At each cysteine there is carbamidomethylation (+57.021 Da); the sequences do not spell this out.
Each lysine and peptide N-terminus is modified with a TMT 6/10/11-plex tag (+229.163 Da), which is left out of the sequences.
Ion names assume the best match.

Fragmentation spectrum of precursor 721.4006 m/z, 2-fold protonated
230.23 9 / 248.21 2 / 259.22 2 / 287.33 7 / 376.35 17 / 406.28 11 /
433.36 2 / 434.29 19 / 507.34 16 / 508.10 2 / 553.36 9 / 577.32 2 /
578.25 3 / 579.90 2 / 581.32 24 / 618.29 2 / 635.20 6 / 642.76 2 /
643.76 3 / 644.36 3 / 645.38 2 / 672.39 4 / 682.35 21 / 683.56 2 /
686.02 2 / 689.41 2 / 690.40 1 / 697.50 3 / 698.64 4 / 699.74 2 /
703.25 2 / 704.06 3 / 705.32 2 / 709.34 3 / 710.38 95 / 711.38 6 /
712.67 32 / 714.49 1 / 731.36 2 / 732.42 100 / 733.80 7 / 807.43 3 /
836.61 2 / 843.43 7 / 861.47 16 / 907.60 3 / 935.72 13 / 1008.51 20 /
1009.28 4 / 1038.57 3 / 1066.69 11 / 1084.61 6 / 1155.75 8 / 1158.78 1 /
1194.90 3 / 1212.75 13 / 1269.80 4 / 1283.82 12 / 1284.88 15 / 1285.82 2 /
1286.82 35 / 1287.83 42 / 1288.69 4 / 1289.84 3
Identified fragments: 259.22: a1; 287.33: b1; 376.35: y1; 406.28: a2; 434.29: b2; 507.34: y2; 553.36: a3; 578.25: y7(2+); 581.32: b3; 682.35: a4; 710.38: b4; 711.38: b4 isotope; 712.67: precursor-H2O(2+); 732.42: y4; 807.43: b5; 843.43: y5-H2O; 861.47: y5; 907.60: a6; 1008.51: y6; 1038.57: a7; 1066.69: b7; 1155.75: y7
Sequence: GFFEPQMK
Probability correct: 99%
Monoisotopic mass: 1440.7841 Da
Share of listed intensity explained: 65%
Bond coverage: 7 of 7
Organism: Paratrimastix pyriformis
Measured neutral mass: 1440.787 Da
Termini: one end was not made by the enzyme

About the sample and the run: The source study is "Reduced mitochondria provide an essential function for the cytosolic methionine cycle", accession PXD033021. Sample from Paratrimastix pyriformis. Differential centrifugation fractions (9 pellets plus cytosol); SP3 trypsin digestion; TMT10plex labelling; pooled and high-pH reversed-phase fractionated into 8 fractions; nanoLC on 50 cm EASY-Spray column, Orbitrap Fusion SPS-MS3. Peptides were produced with trypsin as the protease. Tandem mass spectra were obtained on Orbitrap Fusion by means of CID fragmentation. Fragment tolerance: 0.5 m/z.